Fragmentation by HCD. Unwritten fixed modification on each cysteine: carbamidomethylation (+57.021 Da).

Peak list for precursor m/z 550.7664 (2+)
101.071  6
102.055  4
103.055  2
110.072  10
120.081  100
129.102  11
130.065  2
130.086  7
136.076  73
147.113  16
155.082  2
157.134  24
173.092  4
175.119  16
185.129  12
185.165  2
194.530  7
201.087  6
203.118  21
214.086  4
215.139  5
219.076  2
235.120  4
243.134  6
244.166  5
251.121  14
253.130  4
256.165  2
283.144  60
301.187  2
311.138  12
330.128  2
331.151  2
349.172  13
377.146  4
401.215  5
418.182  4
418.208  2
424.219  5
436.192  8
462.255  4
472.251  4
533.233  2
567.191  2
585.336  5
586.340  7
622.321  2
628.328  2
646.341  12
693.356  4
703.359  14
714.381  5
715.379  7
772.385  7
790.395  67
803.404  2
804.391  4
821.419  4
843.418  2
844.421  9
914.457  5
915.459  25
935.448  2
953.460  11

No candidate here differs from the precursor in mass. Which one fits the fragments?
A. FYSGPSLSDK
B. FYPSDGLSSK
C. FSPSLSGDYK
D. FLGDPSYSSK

FYSGPSLSDK, candidate A. Matches among the b and y ions: 8 for A, 4 for B, 2 for C and 2 for D.

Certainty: secure, 99%
Peak assignments:
y1	147.11
y3	349.17
y4	462.26
y6	646.34
y7	703.36
y8	790.40
y9	953.46
b2	311.14
y1-H2O	129.10
y1-NH3	130.09
y6-H2O	628.33
y8-H2O	772.39
y9-H2O	935.45
a2	283.14
int GP	155.08
imm(F)	120.08
imm(Y)	136.08